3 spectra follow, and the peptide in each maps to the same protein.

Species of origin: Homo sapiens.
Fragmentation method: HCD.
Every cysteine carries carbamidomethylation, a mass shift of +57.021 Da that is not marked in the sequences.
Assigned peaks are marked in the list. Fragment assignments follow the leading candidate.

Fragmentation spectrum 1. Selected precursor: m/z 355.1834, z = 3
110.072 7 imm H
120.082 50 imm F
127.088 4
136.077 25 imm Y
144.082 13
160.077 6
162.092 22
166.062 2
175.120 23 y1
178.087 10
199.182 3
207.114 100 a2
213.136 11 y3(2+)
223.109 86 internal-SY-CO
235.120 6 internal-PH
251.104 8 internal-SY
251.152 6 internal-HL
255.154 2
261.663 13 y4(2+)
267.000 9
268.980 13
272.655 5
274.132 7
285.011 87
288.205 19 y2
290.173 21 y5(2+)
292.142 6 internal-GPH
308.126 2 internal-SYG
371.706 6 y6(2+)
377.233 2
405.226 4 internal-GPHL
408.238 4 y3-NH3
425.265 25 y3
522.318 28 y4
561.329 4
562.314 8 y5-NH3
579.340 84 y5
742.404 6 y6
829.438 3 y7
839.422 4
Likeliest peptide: SFSYGPHLR
Certainty: almost certain

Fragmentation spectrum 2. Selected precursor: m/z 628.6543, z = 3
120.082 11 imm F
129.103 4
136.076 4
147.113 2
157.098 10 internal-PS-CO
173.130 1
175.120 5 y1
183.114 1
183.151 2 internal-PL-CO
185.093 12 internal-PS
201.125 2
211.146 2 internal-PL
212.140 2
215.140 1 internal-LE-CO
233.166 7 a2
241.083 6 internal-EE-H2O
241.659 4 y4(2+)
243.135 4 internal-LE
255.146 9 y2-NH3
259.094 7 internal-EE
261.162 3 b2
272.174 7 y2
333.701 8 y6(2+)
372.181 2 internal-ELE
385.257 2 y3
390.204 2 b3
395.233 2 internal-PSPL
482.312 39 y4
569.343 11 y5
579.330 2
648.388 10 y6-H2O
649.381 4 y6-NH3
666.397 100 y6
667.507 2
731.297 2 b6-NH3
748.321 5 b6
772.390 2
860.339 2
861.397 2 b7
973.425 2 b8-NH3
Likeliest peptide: FLEDNELEEVPSPLPR
Certainty: almost certain

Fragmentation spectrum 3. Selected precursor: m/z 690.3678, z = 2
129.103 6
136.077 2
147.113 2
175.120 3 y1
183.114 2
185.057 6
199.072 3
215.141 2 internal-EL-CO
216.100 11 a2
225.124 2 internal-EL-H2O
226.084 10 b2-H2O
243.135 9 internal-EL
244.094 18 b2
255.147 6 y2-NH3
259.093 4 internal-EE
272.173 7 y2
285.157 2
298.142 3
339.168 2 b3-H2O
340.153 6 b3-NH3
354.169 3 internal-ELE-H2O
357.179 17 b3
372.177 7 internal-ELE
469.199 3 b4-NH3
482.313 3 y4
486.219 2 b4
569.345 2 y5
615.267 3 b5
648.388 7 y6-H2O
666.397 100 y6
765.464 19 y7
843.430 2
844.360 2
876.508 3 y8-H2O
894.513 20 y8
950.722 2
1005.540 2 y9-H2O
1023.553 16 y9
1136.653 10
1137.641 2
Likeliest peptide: NELEEVPSPLPR
Certainty: almost certain

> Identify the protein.
Keratocan (KERA, O60938).

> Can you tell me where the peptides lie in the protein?
FLEDNELEEVPSPLPR (127-142), NELEEVPSPLPR (131-142), SFSYGPHLR (315-323).

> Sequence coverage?
Sequence coverage: 25/352 residues, 7%.